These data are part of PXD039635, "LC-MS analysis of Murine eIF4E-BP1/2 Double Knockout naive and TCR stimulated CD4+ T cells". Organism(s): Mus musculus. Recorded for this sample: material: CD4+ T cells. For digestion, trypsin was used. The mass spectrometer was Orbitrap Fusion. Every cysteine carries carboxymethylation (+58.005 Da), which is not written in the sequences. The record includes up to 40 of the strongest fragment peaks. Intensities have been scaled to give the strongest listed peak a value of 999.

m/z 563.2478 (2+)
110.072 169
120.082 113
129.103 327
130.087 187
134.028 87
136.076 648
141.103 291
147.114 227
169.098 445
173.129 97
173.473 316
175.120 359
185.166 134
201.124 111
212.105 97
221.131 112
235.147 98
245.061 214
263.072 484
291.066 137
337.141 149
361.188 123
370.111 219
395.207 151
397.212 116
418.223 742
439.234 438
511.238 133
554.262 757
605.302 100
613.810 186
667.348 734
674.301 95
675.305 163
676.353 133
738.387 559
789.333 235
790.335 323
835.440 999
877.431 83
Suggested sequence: ECPAIDYTR
Est. probability: 99%
Close rivals: none
Calculated mass: 1124.4808 Da
Precursor mass error: +0.2 ppm
Protein: MOB-like protein phocein (Mob4, Q6PEB6)
Precursor neutral mass: 1124.481 Da
Fragment annotation:
110.072 169 ?
120.082 113 ?
129.103 327 ?
130.087 187 ?
134.028 87 ?
136.076 648 imm(Y)
141.103 291 internal PA-CO
147.114 227 ?
169.098 445 internal PA
173.129 97 ?
173.473 316 ?
175.120 359 y(1)
185.166 134 ?
201.124 111 ?
212.105 97 ?
221.131 112 ?
235.147 98 ?
245.061 214 ?
263.072 484 a(2)
291.066 137 b(2)
337.141 149 ?
361.188 123 ?
370.111 219 b(3)-H2O
395.207 151 ?
397.212 116 internal PAID
418.223 742 y(7)++
439.234 438 y(3)
511.238 133 ?
554.262 757 y(4)
605.302 100 ?
613.810 186 ?
667.348 734 y(5)
674.301 95 ?
675.305 163 ?
676.353 133 ?
738.387 559 y(6)
789.333 235 ?
790.335 323 ?
835.440 999 y(7)
877.431 83 ?